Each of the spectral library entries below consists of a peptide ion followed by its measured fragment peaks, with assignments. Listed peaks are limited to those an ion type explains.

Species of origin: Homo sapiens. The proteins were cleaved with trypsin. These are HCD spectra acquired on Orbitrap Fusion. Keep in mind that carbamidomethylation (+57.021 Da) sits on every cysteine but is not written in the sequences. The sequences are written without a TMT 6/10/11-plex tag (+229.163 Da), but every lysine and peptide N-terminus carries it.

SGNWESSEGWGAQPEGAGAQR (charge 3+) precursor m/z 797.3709
101.071; 5 imm(Q)
102.055; 4 imm(E)
159.092; 29 imm(W)
175.119; 7 y(1)
230.170; 6 tag ion
244.108; 5 int GW
393.198; 10 y(8)++
431.237; 7 y(4)
448.223; 7 y(9)-H2O++
488.267; 12 b(3)
559.294; 19 y(6)
646.350; 6 a(4)
674.346; 14 b(4)
688.338; 8 y(7)
768.366; 5 y(8)-NH3
775.390; 4 a(5)
785.391; 100 y(8)
803.389; 25 b(5)
890.422; 14 b(6)
896.423; 8 y(9)-NH3
913.449; 14 y(9)
959.444; 6 b(7)-H2O
977.453; 8 b(7)
984.487; 9 y(10)
1024.485; 4 y(11)-NH3
1041.508; 30 y(11)
1078.502; 5 a(8)
1106.494; 19 b(8)
1163.517; 35 b(9)
1284.607; 7 y(13)
1321.600; 4 a(10)
1349.596; 4 b(10)
1406.615; 5 b(11)
1477.654; 6 b(12)
Assignment confidence: firm, 99%

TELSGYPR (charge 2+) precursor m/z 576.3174
112.087; 11 imm(R-NH3)
136.076; 34 imm(Y)
158.092; 10 y(1)-NH3
175.119; 27 y(1)
230.170; 58 tag ion
255.145; 96 y(2)-NH3
272.172; 20 y(2)
331.218; 16 b(1)
432.264; 8 a(2)
460.260; 34 b(2)
492.253; 9 y(4)
567.312; 39 parent-H2O++
573.346; 18 b(3)
579.288; 17 y(5)
660.376; 17 b(4)
692.373; 35 y(6)
699.384; 8 b(5)-H2O
717.398; 92 b(5)
821.414; 30 y(7)
852.466; 62 a(6)
880.462; 100 b(6)
Assignment confidence: firm, 99%